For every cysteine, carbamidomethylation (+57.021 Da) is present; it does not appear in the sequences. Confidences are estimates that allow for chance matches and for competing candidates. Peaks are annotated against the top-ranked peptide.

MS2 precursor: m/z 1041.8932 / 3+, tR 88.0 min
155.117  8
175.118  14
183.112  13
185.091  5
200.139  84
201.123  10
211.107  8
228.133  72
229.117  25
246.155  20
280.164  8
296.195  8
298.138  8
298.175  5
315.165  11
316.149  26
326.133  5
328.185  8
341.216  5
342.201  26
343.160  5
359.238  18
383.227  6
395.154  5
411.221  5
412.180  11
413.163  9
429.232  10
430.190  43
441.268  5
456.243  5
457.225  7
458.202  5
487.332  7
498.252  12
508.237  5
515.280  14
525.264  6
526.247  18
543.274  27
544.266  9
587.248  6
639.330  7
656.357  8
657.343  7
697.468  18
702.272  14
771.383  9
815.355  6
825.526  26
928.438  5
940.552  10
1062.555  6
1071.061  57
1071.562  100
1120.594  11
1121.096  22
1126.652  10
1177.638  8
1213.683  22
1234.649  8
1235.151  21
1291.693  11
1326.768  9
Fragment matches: 175.118 -> y(1) +R; 246.155 -> y(2) +A; 359.238 -> y(3) +I; 487.332 -> y(4) +K; 697.468 -> y(6) +PL; 825.526 -> y(7) +Q; 940.552 -> y(8) +D; 1126.652 -> y(10) +SV; 1213.683 -> y(11) +S; 1326.768 -> y(12) +L; 1071.061 -> y(19)(2+); 1120.594 -> y(20)(2+) +V; 1234.649 -> y(22)(2+) +DL; 228.133 -> b(2) +NL; 315.165 -> b(3) +S; 430.190 -> b(4) +D; 543.274 -> b(5) +L; 656.357 -> b(6) +I; 771.383 -> b(7) +D; 1062.555 -> y(19)-NH3(2+); 211.107 -> b(2)-NH3; 298.138 -> b(3)-NH3; 412.180 -> b(4)-H2O; 413.163 -> b(4)-NH3; 525.264 -> b(5)-H2O; 526.247 -> b(5)-NH3; 639.330 -> b(6)-NH3; 200.139 -> a(2); 515.280 -> a(5); 183.112 -> LS-H2O internal; 185.091 -> PS internal; 201.123 -> LS internal; 229.117 -> DL internal; 280.164 -> PSL-H2O internal; 298.175 -> PSL internal; 316.149 -> LSD internal; 328.185 -> DLV internal; 342.201 -> DLI internal; 343.160 -> VDQ internal; 429.232 -> LSDL internal; 441.268 -> IDLV internal; 457.225 -> DLID internal; 458.202 -> PSLC internal; 587.248 -> PSLCE internal; 702.272 -> PSLCED internal; 1071.562 -> y(19)(2+) isotope; 1121.096 -> y(20)(2+) isotope; 1235.151 -> y(22)(2+) isotope
Ranked matches:
  NLSDLIDLVPSLCEDLLSSVDQPLKIAR, probability 0.99
Modified residues: only the fixed ones
Molecular formula: C136H231N35O46S
Precursor mass error: +1.4 ppm
Explained intensity: 89%
From protein: F-actin-capping protein subunit beta (CAPZB, P47756)
Position in protein: 24-51
Taxon: Homo sapiens
Observed mass: 3122.658 Da

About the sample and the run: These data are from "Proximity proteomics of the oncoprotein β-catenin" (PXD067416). Sample source (organism): Homo sapiens. Digestion of the proteins employed trypsin. Instrument = LTQ Orbitrap Velos; fragmentation = HCD.